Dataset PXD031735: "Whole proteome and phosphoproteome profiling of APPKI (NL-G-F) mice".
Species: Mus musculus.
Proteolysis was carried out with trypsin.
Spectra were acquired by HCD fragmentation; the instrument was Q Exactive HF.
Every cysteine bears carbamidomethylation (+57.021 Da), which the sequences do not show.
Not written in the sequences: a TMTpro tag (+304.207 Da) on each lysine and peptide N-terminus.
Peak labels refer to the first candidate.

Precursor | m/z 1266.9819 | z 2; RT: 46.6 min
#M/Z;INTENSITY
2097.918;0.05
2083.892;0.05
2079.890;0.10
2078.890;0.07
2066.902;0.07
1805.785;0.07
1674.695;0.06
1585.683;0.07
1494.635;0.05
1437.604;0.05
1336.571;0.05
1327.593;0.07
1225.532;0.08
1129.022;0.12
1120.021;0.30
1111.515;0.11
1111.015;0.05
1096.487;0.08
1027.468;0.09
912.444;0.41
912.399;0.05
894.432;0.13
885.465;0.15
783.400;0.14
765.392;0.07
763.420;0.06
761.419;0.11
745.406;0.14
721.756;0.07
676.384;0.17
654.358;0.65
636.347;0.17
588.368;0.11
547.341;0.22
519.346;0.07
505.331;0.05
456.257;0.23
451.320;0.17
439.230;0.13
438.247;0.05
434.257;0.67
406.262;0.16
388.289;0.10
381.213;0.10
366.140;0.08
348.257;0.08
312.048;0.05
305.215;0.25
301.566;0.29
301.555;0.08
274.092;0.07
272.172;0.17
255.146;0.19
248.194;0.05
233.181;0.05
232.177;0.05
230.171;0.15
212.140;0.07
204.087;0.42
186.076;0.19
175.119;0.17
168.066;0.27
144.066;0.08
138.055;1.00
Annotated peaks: 175.12 -> y_1 +R, 272.17 -> y_2 +P, 456.26 -> y_4 +PS, 654.36 -> y_6 +PT, 783.40 -> y_7 +E, 912.44 -> y_8 +E, 1027.47 -> y_9 +D, 434.26 -> b_1 +E, 547.34 -> b_2 +L, 676.38 -> b_3 +E, 255.15 -> y_2-NH3, 438.25 -> y_4-H2O, 439.23 -> y_4-NH3, 636.35 -> y_6-H2O, 765.39 -> y_7-H2O, 894.43 -> y_8-H2O, 1096.49 -> y_10-H3PO4, 1225.53 -> y_11-H3PO4, 745.41 -> b_4-H3PO4, 406.26 -> a_1, 519.35 -> a_2, 305.22 -> intact tag
Proposed peptides:
1. ELES(ph)GT(ph)EES(ph)DEEPTPSPR (favoured)